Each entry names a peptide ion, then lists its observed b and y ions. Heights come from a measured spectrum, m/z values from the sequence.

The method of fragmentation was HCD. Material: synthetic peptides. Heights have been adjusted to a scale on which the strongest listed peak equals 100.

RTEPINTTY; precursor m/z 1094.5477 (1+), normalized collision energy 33
258.156 / 8 = b2
387.199 / 100 = b3
597.336 / 11 = b5
708.356 / 22 = y6
711.378 / 15 = b6
812.426 / 11 = b7
913.474 / 24 = b8

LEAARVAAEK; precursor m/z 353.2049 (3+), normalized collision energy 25
147.113 / 22 = y1
243.134 / 10 = b2
276.155 / 4 = y2
314.171 / 1 = b3
337.203 / 1 = y6²⁺
347.193 / 4 = y3
356.211 / 1 = b7²⁺
372.722 / 5 = y7²⁺
408.240 / 100 = y8²⁺
418.230 / 2 = y4
472.762 / 91 = y9²⁺
517.298 / 2 = y5
673.399 / 1 = y6
744.436 / 2 = y7
782.452 / 1 = b8

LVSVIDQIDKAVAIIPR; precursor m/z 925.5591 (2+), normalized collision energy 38
175.119 / 16 = y1
213.160 / 80 = b2
272.172 / 55 = y2
300.192 / 84 = b3
385.256 / 28 = y3
399.260 / 16 = b4
498.340 / 14 = y4
512.344 / 3 = b5
569.377 / 41 = y5
612.377 / 7 = y11²⁺
627.371 / 6 = b6
668.445 / 37 = y6
669.891 / 9 = y12²⁺
726.433 / 12 = y13²⁺
739.482 / 54 = y7
755.430 / 4 = b7
775.967 / 5 = y14²⁺
819.483 / 11 = y15²⁺
867.577 / 100 = y8
869.017 / 2 = y16²⁺
982.604 / 91 = y9
1095.688 / 46 = y10
1182.673 / 3 = b11
1223.747 / 40 = y11
1338.774 / 81 = y12
1451.858 / 37 = y13
1550.927 / 2 = y14
1637.958 / 8 = y15

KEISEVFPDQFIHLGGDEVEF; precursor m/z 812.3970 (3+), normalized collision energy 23
166.086 / 63 = y1
295.129 / 19 = y2
371.229 / 3 = b3
394.197 / 2 = y3
587.293 / 3 = b10²⁺
587.304 / 3 = b5
686.372 / 11 = b6
785.899 / 3 = b13²⁺
801.875 / 7 = y14²⁺
833.440 / 18 = b7
842.441 / 4 = b14²⁺
870.951 / 5 = b15²⁺
899.462 / 10 = b16²⁺
956.976 / 16 = b17²⁺
1021.497 / 71 = b18²⁺
1045.520 / 3 = b9
1071.031 / 100 = b19²⁺
1135.552 / 63 = b20²⁺

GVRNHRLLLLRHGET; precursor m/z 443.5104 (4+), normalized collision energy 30
120.066 / 26 = y1
157.097 / 1 = b2
278.500 / 1 = b7³⁺
313.198 / 1 = b3
316.195 / 1 = b8³⁺
353.889 / 1 = b9³⁺
360.704 / 3 = b6²⁺
403.247 / 1 = y10³⁺
417.246 / 2 = b7²⁺
427.241 / 1 = b4
443.618 / 16 = b11³⁺
448.933 / 1 = y11³⁺
473.788 / 7 = b8²⁺
489.304 / 15 = b12³⁺
508.311 / 38 = b13³⁺
530.330 / 8 = b9²⁺
551.325 / 100 = b14³⁺
586.872 / 3 = b10²⁺
599.290 / 2 = y5
664.923 / 8 = b11²⁺
712.374 / 1 = y6